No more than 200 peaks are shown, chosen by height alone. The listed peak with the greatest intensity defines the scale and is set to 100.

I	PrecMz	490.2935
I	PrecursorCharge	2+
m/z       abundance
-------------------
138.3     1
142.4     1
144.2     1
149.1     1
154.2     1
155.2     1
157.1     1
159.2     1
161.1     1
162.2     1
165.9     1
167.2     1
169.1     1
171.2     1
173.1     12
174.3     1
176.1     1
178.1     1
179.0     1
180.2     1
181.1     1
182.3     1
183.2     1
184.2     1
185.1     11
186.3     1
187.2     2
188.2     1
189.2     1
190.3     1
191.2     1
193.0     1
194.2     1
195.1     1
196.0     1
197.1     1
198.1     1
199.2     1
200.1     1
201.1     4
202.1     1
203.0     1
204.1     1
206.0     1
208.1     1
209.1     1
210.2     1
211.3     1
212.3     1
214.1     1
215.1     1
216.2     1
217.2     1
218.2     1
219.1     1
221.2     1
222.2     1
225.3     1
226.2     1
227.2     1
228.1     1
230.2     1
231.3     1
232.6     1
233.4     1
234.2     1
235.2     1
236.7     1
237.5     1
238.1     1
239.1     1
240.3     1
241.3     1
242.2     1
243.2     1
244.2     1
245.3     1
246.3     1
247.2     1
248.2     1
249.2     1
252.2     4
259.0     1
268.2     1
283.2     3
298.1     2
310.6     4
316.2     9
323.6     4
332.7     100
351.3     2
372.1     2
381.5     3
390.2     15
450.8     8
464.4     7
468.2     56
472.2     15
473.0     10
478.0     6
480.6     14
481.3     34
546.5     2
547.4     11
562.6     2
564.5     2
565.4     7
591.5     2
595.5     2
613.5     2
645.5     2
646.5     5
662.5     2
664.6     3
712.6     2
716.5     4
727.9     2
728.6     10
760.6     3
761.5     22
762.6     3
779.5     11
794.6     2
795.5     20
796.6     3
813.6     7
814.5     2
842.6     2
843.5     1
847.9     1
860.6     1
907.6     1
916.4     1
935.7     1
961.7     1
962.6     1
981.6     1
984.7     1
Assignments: y1 +R[Label:13C(6)15N(4)] (185.1) | y2 +R[Label:13C(6)15N(4)] (351.3) | y3 +I (464.4) | y4 +T (565.4) | y4++ (283.2) | y5 +V (664.6) | y5++ (332.7) | y6 +D (779.5) | y6++ (390.2) | b2 +TV (201.1) | b3 +D (316.2) | b7 (795.5) | y4-H2O (547.4) | y5-H2O (646.5) | y6-H2O (761.5) | a2 (173.1) | precursor-H2O++ (481.3) | b7 13C (796.6)
Suggested sequence: TVDVTIR[Label:13C(6)15N(4)]R[Label:13C(6)15N(4)], 0.99
PTMs: a heavy SILAC label on R7 and a heavy SILAC label on R8 | Formula: C28[13C]12H74N6[15N]8O13 | Monoisotopic mass: 978.5725 Da | Precursor mass error: -0.1 ppm | Intensity explained: 57% | Organism: Staphylococcus aureus

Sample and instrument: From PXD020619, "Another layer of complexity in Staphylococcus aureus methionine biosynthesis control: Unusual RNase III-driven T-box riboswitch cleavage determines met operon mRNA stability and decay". The analysed material came from Staphylococcus aureus subsp. aureus str. Newman. Recorded for this sample: strain: Newman; material: cells; medium: chemically defined medium without methionine; treatment: methionine addition after methionine deprivation; dose: 10 mM methionine. Digested with trypsin. MS2 resolution: low (0.5 m/z tolerance).